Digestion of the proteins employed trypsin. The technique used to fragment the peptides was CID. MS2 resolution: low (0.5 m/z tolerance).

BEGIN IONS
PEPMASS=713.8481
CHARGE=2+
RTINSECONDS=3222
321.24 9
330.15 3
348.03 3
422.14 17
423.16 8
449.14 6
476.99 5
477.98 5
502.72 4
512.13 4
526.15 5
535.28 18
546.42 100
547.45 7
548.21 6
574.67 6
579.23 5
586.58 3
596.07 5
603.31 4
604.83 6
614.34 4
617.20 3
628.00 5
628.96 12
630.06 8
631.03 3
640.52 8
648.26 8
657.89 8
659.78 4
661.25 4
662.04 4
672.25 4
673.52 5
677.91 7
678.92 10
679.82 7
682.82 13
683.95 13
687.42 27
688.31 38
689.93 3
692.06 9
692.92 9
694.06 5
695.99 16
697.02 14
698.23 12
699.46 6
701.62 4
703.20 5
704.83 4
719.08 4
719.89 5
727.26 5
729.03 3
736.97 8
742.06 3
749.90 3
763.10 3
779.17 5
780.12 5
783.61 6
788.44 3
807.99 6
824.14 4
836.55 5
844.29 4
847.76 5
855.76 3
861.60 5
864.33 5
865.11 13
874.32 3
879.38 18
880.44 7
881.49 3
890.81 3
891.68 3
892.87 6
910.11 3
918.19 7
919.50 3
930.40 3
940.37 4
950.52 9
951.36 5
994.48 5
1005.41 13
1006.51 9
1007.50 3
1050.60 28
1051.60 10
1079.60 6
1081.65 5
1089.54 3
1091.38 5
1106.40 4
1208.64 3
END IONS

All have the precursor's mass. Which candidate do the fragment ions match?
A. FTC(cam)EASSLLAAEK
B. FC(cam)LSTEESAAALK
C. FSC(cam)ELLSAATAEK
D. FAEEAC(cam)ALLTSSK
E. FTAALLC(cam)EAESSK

Candidate D: FAEEAC(cam)ALLTSSK. Ion types: b and y; matched: 3 for A, 3 for B, 2 for C, 18 for D and 4 for E.

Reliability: high, 99%
Peak assignments: 879.38 y8, 535.28 y5, 422.14 y4, 1005.41 b9, 950.52 y9, 1006.51 b9 isotope, 321.24 y3, 648.26 y6, 880.44 y8 isotope, 449.14 a4, 1079.60 y10, 548.21 b5, 779.17 b7, 951.36 y9 isotope, 1106.40 b10, 1208.64 y11, 348.03 b3, 330.15 b3-H2O, 874.32 b8-H2O